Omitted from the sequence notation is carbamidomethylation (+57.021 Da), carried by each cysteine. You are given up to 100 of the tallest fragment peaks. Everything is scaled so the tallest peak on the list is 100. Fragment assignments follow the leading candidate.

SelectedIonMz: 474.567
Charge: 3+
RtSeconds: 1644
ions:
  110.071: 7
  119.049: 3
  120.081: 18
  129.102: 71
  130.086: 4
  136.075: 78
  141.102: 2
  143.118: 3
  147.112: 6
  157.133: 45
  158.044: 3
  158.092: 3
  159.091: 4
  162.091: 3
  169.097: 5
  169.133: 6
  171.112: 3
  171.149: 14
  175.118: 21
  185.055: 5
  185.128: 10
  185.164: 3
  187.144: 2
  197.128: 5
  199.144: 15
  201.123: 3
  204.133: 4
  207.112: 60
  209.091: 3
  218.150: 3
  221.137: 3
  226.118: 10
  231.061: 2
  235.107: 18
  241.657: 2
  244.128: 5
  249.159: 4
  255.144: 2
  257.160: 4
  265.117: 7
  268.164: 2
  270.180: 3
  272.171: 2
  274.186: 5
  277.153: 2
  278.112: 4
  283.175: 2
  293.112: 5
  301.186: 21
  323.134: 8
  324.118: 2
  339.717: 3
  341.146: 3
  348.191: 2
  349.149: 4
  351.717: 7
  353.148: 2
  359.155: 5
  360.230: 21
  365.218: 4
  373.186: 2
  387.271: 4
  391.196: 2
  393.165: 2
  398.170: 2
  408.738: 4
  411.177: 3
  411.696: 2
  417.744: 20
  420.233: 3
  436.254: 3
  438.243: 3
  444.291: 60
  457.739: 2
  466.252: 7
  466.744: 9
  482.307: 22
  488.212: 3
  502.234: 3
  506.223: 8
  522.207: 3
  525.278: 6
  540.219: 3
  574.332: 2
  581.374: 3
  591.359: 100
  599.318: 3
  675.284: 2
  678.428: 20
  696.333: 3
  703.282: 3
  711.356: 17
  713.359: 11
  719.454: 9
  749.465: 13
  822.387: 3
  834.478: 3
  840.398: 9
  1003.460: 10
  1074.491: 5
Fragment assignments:
110.071,immonium H
129.102,y1-H2O
130.086,y1-NH3
136.075,immonium Y
147.112,y1
157.133,a2
159.091,immonium W
185.128,b2
204.133,y2
283.175,y3-H2O
301.186,y3
348.191,b3
393.165,int(WSH-H2O)
398.170,int(YAY)
411.177,int(WSH)
411.696,y7-H2O^2+
420.233,y4-H2O
438.243,y4
502.234,y8^2+
525.278,y5
540.219,int(Q[+0.9840]WSH)
711.356,y6
822.387,y7-H2O
840.398,y7
1003.460,y8
1074.491,y9
Plausible peptides:
1. ALYAYQ[+0.9840]WSHPGK - 99%
Matched intensity: 34%
Bonds covered: 10 of 11
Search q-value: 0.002
Observed mass: 1420.679 Da

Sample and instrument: Experimental condition: organism: Homo sapiens; material: ancient dental calculus; protein fraction: insoluble (GuHCl). The proteins were cleaved with trypsin.